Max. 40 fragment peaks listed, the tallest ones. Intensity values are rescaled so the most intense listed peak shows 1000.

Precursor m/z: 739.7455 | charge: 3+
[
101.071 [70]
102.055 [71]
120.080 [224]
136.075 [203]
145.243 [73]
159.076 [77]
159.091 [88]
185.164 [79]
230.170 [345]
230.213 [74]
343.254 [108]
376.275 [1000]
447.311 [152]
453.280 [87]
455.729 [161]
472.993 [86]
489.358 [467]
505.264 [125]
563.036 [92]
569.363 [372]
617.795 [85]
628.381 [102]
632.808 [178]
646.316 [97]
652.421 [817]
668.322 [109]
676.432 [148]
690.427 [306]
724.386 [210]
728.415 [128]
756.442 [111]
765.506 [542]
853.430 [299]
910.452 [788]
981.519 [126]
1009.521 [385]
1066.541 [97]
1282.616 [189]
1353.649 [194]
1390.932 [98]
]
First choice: [TMT6plex]-LYSMEGVGTDAVIYLK[TMT6plex] [99%]
Calculated monoisotopic mass: 2216.2168 Da | Precursor mass error: -1.0 ppm | Share of listed intensity explained: 66% | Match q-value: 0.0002 | Organism: Felis catus | Observed mass: 2216.215 Da | Order not fixed by the main ion series: Y2-M4, T9-D10
Explained peaks:
- 102.055: imm E
- 136.075: imm Y
- 159.076: internal GT
- 230.170: intact tag
- 343.254: b1
- 376.275: y1
- 489.358: y2
- 652.421: y3
- 724.386: b4
- 765.506: y4
- 853.430: b5
- 910.452: b6
- 981.519: a7
- 1009.521: b7
- 1066.541: b8
- 1282.616: b10
- 1353.649: b11

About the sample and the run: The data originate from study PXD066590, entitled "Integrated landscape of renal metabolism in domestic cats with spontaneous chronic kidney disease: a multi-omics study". Sampled organism(s): Felis catus. Experimental condition: material: kidney cortex. Proteolysis: trypsin. These spectra were measured on Orbitrap Fusion Lumos.